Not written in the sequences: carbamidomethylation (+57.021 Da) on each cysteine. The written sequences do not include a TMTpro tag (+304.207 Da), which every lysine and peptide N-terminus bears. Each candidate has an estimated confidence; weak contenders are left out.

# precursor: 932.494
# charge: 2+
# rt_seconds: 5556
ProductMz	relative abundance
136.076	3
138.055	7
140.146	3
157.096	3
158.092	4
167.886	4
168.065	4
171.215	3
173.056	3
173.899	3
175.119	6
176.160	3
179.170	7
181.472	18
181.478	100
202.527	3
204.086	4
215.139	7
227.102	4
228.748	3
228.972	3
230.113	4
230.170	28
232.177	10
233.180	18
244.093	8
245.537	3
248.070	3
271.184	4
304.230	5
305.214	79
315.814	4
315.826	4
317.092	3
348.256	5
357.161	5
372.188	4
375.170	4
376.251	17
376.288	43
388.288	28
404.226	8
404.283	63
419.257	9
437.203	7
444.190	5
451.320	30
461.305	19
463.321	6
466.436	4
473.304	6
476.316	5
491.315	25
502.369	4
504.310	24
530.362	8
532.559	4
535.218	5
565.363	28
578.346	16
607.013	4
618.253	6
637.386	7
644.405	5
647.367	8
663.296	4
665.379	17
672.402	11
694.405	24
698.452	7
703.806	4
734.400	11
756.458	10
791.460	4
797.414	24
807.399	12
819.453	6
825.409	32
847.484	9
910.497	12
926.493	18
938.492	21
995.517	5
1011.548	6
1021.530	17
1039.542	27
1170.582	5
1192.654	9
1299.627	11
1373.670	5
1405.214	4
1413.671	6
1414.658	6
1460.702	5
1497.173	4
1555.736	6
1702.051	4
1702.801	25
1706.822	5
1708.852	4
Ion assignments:
  451.320 y1
  565.363 y2
  694.405 y3
  926.493 y5
  1373.670 y9
  1460.702 y10
  404.283 b1
  491.315 b2
  578.346 b3
  665.379 b4
  825.409 b5
  938.492 b6
  1039.542 b7
  1170.582 b8
  1299.627 b9
  1413.671 b10
  473.304 b2-H2O
  647.367 b4-H2O
  807.399 b5-H2O
  1021.530 b7-H2O
  376.288 a1
  463.321 a2
  637.386 a4
  797.414 a5
  910.497 a6
  1011.548 a7
  357.161 int CLT-H2O
  375.170 int CLT
  305.214 tag ion
Leading candidate: VSSSCLTMENK (near certain)
PTMs: only the fixed ones
Monoisotopic mass: 1862.9727 Da
Explained intensity: 48%
Cleavages seen: 10 of 10
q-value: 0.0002
Source protein: Microtubule-actin cross-linking factor 1, isoforms 1/2/3/4 (Macf1, Q9QXZ0)
Residues: 5071-5081
Taxon: Mus musculus
Precursor neutral mass: 1862.973 Da
Order taken from the database: none

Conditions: The study's record names Homo sapiens and Mus musculus. Sample details: run type: fraction series; material: hippocampus; tmt channels: wild type and Crbn knockout mice (4 each); fraction: 10. The digest was prepared with trypsin. Instrument and fragmentation method: Orbitrap Eclipse, HCD.